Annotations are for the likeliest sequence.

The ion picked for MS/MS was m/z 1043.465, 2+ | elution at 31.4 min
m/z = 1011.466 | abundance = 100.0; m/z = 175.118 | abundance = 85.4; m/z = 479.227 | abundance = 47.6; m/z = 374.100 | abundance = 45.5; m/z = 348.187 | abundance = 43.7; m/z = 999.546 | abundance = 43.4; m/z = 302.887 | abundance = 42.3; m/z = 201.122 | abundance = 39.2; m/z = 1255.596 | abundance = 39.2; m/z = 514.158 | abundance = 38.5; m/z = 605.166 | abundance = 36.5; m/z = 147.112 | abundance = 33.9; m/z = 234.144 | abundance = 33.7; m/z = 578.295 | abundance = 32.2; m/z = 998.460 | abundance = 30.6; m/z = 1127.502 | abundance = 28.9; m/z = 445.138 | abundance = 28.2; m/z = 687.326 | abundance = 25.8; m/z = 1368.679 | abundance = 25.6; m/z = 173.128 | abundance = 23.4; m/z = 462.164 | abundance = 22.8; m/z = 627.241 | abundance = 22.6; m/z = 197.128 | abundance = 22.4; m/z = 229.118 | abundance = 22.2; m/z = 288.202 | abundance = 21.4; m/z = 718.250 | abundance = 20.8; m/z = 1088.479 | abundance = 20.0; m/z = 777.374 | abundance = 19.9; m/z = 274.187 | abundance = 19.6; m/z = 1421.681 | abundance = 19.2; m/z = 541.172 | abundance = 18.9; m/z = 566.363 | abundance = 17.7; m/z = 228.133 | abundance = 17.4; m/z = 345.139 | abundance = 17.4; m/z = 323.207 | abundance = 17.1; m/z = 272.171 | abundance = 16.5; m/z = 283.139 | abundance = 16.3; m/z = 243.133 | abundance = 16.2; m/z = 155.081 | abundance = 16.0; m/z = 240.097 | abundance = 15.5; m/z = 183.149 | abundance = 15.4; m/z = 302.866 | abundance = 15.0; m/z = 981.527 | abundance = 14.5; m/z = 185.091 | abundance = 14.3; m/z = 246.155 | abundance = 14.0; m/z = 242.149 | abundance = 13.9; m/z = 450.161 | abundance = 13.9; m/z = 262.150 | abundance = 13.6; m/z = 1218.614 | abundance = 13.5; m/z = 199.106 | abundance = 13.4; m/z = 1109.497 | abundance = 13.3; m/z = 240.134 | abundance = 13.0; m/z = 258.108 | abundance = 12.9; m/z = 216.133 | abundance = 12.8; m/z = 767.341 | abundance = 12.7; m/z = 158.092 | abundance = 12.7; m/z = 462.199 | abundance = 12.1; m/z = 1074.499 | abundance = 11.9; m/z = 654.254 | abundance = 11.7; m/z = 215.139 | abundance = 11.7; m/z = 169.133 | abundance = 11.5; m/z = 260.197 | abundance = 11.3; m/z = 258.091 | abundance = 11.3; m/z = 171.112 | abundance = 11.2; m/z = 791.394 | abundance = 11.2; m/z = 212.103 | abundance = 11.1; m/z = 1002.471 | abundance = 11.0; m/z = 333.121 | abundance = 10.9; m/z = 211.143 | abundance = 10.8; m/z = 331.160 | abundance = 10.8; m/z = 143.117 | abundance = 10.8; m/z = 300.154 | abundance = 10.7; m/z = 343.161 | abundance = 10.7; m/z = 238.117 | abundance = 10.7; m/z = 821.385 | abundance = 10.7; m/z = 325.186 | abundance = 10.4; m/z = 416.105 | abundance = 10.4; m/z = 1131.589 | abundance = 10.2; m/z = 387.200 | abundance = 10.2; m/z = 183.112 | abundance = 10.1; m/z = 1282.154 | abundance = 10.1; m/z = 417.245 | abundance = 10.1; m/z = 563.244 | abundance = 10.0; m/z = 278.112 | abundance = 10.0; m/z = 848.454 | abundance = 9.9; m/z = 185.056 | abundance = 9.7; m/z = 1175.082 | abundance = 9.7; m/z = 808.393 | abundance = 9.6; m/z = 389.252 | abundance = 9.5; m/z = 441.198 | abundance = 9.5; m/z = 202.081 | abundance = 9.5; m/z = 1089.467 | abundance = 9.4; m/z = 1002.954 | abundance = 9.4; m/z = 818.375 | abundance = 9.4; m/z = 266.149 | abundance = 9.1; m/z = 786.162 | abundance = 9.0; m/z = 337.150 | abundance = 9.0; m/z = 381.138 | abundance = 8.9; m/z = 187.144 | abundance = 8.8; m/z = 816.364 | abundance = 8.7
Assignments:
147.112  y1
216.133  y2-H2O
234.144  y2
331.160  y3-NH3
333.121  int(MNS)
348.187  y3
374.100  b3
381.138  b4-CH4SO
445.138  b4
462.199  y4-NH3
479.227  y4
541.172  b5-CH4SO
578.295  y5
605.166  b5
654.254  b6-CH4SO
718.250  b6
767.341  b7-CH4SO
818.375  y7-NH3
998.460  y8
1011.466  precursor-CH4SO^2+
1088.479  b9
1109.497  y9-H2O
1127.502  y9
1255.596  y10
1368.679  y11
Interpretation: [Gln->pyro-Glu]-QDM[Oxidation]AC[Carbamidomethyl]LLKEYQEVMNSK
Certainty: 0.99
Mods: cyclisation to pyroglutamate on the N-terminus, oxidation on M3 and carbamidomethylation on C5; Formula: C87H140N22O31S3; Theoretical neutral mass: 2084.9217 Da; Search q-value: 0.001; Neutral mass: 2084.915 Da; Residues the ladder does not order: Q1-M3, Y10-E12

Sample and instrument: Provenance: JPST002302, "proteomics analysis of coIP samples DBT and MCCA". Sampled organism(s): Mus musculus. The sample: genotype: wild type; treatment: anti-MCCA antibody pull-down. Digestion protease: trypsin. Fragment spectra were generated by HCD and measured on Q Exactive.